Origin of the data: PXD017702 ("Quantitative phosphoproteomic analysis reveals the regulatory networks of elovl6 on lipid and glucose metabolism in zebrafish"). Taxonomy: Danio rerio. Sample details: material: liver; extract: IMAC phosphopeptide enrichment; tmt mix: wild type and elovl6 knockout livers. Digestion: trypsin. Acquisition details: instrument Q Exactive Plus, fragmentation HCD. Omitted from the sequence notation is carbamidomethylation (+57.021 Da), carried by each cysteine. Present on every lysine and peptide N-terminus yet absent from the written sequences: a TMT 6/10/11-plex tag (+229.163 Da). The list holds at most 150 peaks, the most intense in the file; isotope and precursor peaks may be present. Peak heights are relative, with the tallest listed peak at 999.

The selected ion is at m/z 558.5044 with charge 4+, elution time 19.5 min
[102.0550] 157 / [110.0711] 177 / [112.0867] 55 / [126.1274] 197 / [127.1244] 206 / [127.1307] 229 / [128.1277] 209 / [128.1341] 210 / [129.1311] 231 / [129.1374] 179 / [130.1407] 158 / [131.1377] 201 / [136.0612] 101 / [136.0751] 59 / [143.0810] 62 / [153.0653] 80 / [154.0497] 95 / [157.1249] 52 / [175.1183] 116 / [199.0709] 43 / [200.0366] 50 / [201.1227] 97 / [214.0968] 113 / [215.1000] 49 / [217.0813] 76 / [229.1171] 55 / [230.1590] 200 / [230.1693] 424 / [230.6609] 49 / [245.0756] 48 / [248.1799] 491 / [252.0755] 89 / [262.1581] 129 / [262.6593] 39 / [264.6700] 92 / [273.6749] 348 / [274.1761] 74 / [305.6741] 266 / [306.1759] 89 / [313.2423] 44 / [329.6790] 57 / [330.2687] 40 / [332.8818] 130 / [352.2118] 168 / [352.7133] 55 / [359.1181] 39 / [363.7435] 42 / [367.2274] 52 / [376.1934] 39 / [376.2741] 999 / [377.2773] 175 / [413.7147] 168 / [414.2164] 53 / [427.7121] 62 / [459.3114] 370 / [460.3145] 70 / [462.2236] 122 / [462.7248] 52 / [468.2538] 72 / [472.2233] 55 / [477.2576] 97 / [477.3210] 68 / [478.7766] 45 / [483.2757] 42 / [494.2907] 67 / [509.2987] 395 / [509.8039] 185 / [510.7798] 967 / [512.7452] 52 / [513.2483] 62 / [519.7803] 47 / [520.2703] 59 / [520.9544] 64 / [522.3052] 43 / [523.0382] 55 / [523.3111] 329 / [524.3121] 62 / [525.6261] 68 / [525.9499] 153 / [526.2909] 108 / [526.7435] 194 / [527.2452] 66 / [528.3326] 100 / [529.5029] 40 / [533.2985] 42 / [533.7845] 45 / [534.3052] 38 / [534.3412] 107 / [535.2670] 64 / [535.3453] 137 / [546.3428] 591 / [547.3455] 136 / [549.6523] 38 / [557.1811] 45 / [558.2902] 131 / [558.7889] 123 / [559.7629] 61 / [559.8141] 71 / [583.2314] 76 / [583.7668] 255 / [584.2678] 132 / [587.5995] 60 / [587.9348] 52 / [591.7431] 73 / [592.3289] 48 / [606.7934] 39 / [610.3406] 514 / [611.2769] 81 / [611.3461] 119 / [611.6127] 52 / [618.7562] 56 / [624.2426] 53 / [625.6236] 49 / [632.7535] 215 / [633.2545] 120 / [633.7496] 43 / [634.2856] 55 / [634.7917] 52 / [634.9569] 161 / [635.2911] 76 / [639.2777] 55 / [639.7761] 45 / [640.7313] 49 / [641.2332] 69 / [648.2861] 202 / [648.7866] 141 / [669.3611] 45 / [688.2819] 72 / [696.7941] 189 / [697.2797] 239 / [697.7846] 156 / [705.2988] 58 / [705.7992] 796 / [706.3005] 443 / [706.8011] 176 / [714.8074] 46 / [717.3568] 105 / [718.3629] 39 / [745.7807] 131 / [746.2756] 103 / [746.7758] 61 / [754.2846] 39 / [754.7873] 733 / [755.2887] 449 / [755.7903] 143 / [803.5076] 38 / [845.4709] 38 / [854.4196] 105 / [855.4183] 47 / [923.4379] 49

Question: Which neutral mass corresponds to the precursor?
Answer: Applying (m/z − 1.00728) × 4 yields 2229.988 Da.

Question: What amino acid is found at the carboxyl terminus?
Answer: K = lysine.

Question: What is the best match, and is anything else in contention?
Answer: LDSGDHS[+79.9663]ENEDISM[+15.9949]K
Confidence: 0.99

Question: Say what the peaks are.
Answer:
ion	m/z
imm E	102.0550
imm H	110.0711
reporter ion	126.1274
reporter ion	127.1244
reporter ion	127.1307
reporter ion	128.1277
reporter ion	128.1341
reporter ion	129.1311
reporter ion	129.1374
reporter ion	130.1407
reporter ion	131.1377
y2-CH4SO++	230.1590
tag ion	230.1693
y2-CH4SO++ isotope	230.6609
y2++	262.1581
y2++ isotope	262.6593
y3-CH4SO++	273.6749
y3-CH4SO++ isotope	274.1761
y3++	305.6741
y3++ isotope	306.1759
int(NED)	359.1181
y1	376.2741
y1 isotope	377.2773
b6++	427.7121
y2-CH4SO	459.3114
y2-CH4SO isotope	460.3145
b7-H3PO4++	462.2236
b7-H3PO4++ isotope	462.7248
y2	523.3111
y2 isotope	524.3121
b8-H3PO4++	526.7435
b8-H3PO4++ isotope	527.2452
y3-CH4SO	546.3428
y3-CH4SO isotope	547.3455
b9-H3PO4++	583.7668
b9-H3PO4++ isotope	584.2678
y3-H2O	592.3289
y3	610.3406
y3 isotope	611.3461
b9-NH3++	624.2426
b9++	632.7535
b9++ isotope	633.2545
b10-H3PO4++	648.2861
b10-H3PO4++ isotope	648.7866
b10++	697.2797
b10++ isotope	697.7846
b11-H3PO4++	705.7992
b11-H3PO4++ isotope	706.3005
b11-H3PO4++ 2nd isotope	706.8011
b5	717.3568
b5 isotope	718.3629
b11-H2O++	745.7807
b11-H2O++ isotope	746.2756
b11-H2O++ 2nd isotope	746.7758
b11++	754.7873
b11++ isotope	755.2887
b11++ 2nd isotope	755.7903
b6	854.4196
b6 isotope	855.4183
b7-H3PO4	923.4379